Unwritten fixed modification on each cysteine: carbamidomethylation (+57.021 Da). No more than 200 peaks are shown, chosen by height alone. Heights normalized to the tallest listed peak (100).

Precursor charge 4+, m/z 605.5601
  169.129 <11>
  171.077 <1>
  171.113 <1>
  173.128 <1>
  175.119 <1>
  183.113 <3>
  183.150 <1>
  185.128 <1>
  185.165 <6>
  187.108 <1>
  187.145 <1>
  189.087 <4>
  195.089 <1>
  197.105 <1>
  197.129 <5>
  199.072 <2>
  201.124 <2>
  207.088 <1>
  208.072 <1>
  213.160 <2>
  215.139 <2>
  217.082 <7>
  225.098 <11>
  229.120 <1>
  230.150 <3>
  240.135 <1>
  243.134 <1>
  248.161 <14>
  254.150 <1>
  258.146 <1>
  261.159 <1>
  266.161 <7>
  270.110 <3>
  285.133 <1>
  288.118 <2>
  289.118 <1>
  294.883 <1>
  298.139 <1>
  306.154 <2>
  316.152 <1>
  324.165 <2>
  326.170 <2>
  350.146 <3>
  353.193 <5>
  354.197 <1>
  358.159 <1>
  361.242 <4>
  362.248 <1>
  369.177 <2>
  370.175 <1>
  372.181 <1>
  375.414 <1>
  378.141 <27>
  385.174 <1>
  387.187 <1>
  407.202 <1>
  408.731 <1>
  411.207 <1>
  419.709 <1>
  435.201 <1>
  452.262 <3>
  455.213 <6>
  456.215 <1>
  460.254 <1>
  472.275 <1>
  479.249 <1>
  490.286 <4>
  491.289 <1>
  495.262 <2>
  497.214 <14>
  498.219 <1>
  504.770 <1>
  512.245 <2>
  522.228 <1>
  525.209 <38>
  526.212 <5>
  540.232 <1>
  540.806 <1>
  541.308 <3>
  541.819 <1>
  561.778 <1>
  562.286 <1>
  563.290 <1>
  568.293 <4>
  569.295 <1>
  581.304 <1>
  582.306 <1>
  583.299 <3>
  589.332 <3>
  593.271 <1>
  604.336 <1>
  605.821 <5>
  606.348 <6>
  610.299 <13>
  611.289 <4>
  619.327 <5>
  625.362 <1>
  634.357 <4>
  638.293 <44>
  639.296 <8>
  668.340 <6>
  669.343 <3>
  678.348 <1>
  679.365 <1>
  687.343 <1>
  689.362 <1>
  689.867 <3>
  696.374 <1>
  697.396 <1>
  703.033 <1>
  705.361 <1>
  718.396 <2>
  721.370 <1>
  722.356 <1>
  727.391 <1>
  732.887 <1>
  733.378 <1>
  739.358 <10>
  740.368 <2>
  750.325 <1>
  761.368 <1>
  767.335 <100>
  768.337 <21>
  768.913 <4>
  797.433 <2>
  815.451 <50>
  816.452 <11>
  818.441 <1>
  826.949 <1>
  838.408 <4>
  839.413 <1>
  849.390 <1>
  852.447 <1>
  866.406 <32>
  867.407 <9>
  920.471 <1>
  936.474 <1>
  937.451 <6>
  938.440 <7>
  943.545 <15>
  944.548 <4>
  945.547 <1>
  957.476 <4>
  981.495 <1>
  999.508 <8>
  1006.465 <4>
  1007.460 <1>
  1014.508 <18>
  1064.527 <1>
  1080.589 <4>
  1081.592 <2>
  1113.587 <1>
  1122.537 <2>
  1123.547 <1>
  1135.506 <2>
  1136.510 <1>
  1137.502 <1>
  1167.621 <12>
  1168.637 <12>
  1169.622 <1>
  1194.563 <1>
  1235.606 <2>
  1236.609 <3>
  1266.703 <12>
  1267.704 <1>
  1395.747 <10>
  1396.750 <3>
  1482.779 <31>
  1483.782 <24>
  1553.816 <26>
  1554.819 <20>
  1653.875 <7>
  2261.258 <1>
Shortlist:
1. (pyro)-QEHFLEVASEVSHKPVEEITK (confidence 99%)
Monoisotopic mass: 2418.2067 Da
Precursor mass error: +1.9 ppm
Intensity explained: 76%
Protein: SMP domain-containing protein (SMACR_03184, A0A8S9A5M4)
Position in protein: 62-82
Organism: Sordaria macrospora
Neutral mass: 2418.211 Da
Order taken from the database: Q1-H3, V11-S12, T20-K21
Fragment ions:
171.113	int(VA)
187.108	int(VS)
187.145	int(IT-CO)
189.087	int(SE-CO)
197.105	int(SH-CO)
197.129	int(PV)
199.072	int(SE-H2O)
201.124	int(EV-CO)
207.088	int(SH-H2O)
215.139	int(IT)
217.082	int(SE)
225.098	int(SH)
229.120	int(EV)
230.150	y2-H2O
240.135	int(VAS-H2O)
243.134	int(LE)
248.161	y2
258.146	int(VAS)
261.159	int(FL)
266.161	int(HK)
270.110	int(ASE-H2O)
285.133	int(HF)
288.118	int(ASE)
298.139	int(SEV-H2O)
306.154	int(VSH-H2O)
316.152	int(SEV)
324.165	int(VSH)
326.170	int(PVE)
350.146	a3
353.193	int(SHK)
354.197	int(SHK) isotope
358.159	int(VEE)
361.242	y3
362.248	y3 isotope
378.141	b3
387.187	int(EVAS)
452.262	int(VSHK)
455.213	int(PVEE)
456.215	int(PVEE) isotope
472.275	y8(2+)
490.286	y4
491.289	y4 isotope
497.214	a4
498.219	a4 isotope
525.209	b4
526.212	b4 isotope
540.806	y9(2+)
610.299	a5
619.327	y5
638.293	b5
639.296	b5 isotope
669.343	int(PVEEIT)
689.867	y12-NH3(2+)
718.396	y6
732.887	y13-H2O(2+)
733.378	y13-NH3(2+)
767.335	b6
768.337	b6 isotope
797.433	y7-H2O
815.451	y7
816.452	y7 isotope
826.949	y15(2+)
838.408	a7
839.413	a7 isotope
866.406	b7
867.407	b7 isotope
943.545	y8
944.548	y8 isotope
945.547	y8 2nd isotope
1006.465	b9-H2O
1007.460	b9-H2O isotope
1135.506	b10-H2O
1136.510	b10-H2O isotope
1266.703	y11
1267.704	y11 isotope
1395.747	y12
1396.750	y12 isotope
1482.779	y13
1483.782	y13 isotope
1553.816	y14
1554.819	y14 isotope

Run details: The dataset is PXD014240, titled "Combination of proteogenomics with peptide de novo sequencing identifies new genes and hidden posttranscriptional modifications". The specimen is from Sordaria macrospora. Conditions of this sample: strain: R19027 (wild type); genotype: wild type; genome: PRJNA391581; material: mycelium; time: 7 days; medium: BMM liquid medium; method: trypsin digestion, pH 8. Digested with trypsin.